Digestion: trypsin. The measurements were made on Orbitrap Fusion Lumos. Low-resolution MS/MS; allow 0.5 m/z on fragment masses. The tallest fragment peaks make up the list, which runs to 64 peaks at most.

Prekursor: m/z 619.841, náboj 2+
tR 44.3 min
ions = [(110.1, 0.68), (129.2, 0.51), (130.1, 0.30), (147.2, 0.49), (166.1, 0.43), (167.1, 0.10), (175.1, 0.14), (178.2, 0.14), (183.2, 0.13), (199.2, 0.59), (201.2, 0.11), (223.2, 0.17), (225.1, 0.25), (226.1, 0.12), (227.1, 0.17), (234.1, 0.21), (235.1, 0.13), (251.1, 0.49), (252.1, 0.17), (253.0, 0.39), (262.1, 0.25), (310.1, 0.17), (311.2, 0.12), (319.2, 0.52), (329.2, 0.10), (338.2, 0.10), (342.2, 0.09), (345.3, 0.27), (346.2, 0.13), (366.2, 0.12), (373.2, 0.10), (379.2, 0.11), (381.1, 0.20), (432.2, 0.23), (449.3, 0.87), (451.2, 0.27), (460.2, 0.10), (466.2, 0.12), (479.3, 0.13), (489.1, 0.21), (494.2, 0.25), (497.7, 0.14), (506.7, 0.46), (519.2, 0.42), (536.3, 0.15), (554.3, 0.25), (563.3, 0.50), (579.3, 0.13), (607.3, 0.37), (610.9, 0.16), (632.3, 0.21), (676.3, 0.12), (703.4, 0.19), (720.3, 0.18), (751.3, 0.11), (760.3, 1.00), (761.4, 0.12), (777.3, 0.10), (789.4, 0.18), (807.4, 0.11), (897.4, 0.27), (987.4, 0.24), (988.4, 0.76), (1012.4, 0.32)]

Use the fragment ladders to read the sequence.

The precursor has m/z 619.841 and charge 2+, which gives a neutral mass of 1237.667 Da.

The y ladder begins at 19.018 (water plus a proton) and is read from the C-terminus:
y1 147.2: +128.2 = K/Q
y2 262.1: +114.9 = D
y3 319.2: +57.1 = G
y4 432.2: +113.0 = L/I
y5 519.2: +87.0 = S
y6 632.3: +113.1 = L/I
y7 703.4: +71.1 = A
y8 760.3: +56.9 = G
y9 897.4: +137.1 = H
y10 1012.4: +115.0 = D
Intact peptide (MH+) less the final y ion: 226.3 = perhaps E + P, or L/I + L/I (order unknown)

b fragments, read from the N-terminus, starting with one proton (1.007):
b2 227.1: +226.1 = perhaps E + P, or L/I + L/I (order unknown)
b3 342.2: +115.1 = D
b4 479.3: +137.1 = H
b5 536.3: +57.0 = G
b6 607.3: +71.0 = A
b7 720.3: +113.0 = L/I
b8 807.4: +87.1 = S

Partial sequence: [gap 226.1]DHGALSLGD(K/Q). Leu and Ile weigh the same, so both are written L.

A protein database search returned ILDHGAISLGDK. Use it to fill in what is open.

IL accounts for the 226.1 gap (calc. 226.168).
The peptide's calculated mass is 1237.667 Da.

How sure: 99%
Peaks accounted for: 760.3 = y8, 449.3 = y9^2+, 110.1 = imm. H, 199.2 = a2, 319.2 = y3, 129.2 = y1-18, 563.3 = y11^2+, 147.2 = y1, 506.7 = y10^2+, 519.2 = y5, 607.3 = b6, 1012.4 = y10, 897.4 = y9, 451.2 = a4, 262.1 = y2, 432.2 = y4, 632.3 = y6, 703.4 = y7, 789.4 = b8-18, 720.3 = b7, 227.1 = b2, 610.9 = parent-18^2+, 536.3 = b5, 579.3 = a6, 479.3 = b4, 761.4 = y8 isotope, 807.4 = b8, 342.2 = b3